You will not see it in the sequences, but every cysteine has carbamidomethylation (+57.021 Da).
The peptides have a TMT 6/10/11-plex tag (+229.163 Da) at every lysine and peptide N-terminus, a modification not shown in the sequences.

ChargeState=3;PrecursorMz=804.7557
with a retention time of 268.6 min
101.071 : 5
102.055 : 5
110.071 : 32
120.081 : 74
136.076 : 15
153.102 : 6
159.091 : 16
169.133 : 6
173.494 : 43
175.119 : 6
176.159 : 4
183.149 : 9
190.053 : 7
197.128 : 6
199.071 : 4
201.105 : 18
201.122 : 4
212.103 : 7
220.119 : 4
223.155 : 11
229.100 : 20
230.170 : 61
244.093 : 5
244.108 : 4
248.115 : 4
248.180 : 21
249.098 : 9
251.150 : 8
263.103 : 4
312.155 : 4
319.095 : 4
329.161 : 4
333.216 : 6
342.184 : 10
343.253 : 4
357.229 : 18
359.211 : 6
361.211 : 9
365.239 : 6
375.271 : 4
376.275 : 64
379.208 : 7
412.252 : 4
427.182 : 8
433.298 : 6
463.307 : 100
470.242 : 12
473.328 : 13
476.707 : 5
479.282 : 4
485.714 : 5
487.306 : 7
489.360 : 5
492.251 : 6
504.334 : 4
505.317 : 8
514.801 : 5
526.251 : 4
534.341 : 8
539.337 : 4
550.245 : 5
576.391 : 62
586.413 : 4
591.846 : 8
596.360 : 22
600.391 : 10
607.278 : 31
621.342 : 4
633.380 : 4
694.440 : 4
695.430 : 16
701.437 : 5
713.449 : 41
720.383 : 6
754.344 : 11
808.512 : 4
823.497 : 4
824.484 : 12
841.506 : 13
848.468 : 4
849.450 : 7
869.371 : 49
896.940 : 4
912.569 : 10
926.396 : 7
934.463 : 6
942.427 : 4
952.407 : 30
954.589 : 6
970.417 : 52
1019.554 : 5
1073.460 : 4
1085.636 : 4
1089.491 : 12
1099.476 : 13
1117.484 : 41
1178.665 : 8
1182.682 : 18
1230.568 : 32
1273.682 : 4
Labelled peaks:
mz,ion
376.275,y1
463.307,y2
576.391,y3
713.449,y4
357.229,y4++
841.506,y5
954.589,y6
1085.636,y7
1182.682,y8
591.846,y8++
361.211,b1
492.251,b2
607.278,b3
754.344,b4
869.371,b5
970.417,b6
1117.484,b7
1230.568,b8
223.155,y2-H2O++
823.497,y5-H2O
824.484,y5-NH3
412.252,y5-H2O++
952.407,b6-H2O
1099.476,b7-H2O
333.216,a1
942.427,a6
1089.491,a7
201.105,internal PM-CO
201.122,internal IS
229.100,internal PM
251.150,internal HI
263.103,internal DF
342.184,internal LPM
379.208,internal LQH
470.242,internal PMLQ
720.383,internal PMLQHI
101.071,immonium Q
110.071,immonium H
120.081,immonium F
230.170,whole tag
Top candidate: MMDFDTFLPMLQHISK, 99%
Modified residues: only the fixed ones | Calculated monoisotopic mass: 2411.2457 Da | Precursor mass error: -0.2 ppm | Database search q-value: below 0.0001 | Observed mass: 2411.245 Da | Stretches of unproven order: none

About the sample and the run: Sample origin: Sus scrofa domesticus. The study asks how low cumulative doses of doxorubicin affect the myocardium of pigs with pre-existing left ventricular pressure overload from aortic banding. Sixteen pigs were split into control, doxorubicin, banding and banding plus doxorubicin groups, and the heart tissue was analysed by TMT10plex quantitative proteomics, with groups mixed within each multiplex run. Conditions of this sample: strain: Large White; material: myocardial tissue. Digest: trypsin. Data were collected with HCD fragmentation on Orbitrap Fusion.